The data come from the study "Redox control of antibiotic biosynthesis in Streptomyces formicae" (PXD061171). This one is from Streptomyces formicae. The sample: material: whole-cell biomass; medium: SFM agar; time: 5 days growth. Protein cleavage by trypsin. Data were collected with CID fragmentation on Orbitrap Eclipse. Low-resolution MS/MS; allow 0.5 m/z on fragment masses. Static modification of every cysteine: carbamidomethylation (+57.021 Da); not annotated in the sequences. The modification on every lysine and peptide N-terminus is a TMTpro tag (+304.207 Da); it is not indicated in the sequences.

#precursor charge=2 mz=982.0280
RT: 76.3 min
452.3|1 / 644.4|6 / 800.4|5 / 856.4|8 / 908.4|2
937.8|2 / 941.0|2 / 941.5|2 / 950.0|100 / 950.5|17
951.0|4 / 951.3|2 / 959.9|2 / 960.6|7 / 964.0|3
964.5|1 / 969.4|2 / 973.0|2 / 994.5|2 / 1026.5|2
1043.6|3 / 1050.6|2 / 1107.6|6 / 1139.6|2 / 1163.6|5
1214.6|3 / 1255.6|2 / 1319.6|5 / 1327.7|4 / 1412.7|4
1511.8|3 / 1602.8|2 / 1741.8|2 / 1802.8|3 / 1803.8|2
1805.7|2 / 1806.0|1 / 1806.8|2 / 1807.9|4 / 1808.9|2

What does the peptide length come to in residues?
15 residues long.

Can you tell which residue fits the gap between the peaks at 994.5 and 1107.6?
Gap of 113.1 observed, consistent with residue mass 113.1 for leucine or isoleucine (L/I).

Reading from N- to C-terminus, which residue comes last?
Arginine (R)

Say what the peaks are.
[(644.4, "y5"), (856.4, "y7 +PD"), (1026.5, "y9 +GL"), (1139.6, "y10 +L"), (1412.7, "y13 +GSE"), (1511.8, "y14 +V"), (452.3, "b1 +M(ox)"), (994.5, "b7"), (1107.6, "b8 +L"), (1319.6, "b10 +PD"), (973.0, "precursor-H2O++")]

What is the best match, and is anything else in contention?
M(ox)VGSELGLPDEIVQR, probability 0.99

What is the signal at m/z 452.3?
The peak at m/z 452.3 belongs to b1, i.e. the first residue (M), charge 1+.

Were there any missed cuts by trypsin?
No missed cleavages.

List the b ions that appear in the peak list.
b1, b7, b8 and b10.

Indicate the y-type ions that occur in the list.
y5, y7, y9, y10, y13 and y14.